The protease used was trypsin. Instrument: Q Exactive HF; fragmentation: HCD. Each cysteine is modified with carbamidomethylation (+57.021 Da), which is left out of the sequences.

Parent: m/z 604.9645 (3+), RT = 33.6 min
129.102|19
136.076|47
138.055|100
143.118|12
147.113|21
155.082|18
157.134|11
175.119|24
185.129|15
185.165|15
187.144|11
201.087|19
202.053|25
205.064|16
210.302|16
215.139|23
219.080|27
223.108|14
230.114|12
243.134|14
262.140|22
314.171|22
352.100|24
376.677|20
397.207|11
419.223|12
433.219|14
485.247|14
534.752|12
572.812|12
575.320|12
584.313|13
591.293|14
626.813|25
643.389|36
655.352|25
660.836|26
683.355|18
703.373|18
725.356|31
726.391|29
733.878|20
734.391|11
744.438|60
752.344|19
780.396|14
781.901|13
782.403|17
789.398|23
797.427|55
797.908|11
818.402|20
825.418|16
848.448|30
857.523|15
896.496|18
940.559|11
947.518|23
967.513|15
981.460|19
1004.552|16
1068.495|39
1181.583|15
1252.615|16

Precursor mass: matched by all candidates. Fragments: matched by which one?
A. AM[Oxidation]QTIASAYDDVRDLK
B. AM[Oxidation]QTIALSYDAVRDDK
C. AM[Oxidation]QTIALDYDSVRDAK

Answer: B
A count of matched b and y ions gives 9 for A, 15 for B and 11 for C.

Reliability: very strong, 99%
Fragment assignments:
y1-H2O	129.102
imm Y	136.076
y1	147.113
b2-CH4SO	155.082
b2	219.080
y2	262.140
y9^2	534.752
y10^2	591.293
y11^2	626.813
y12^2	683.355
y6	703.373
y13^2	733.878
y14-NH3^2	789.398
y14^2	797.908
y7	818.402
y8	981.460
y9	1068.495
y10	1181.583
y11	1252.615
Probably co-isolated: GM[Oxidation]M[Oxidation]LTGGGALLR (2+), giving y1 175.119, b2 205.064, b3 352.100, y7 643.389, y8 744.438, y9 857.523, y10 1004.552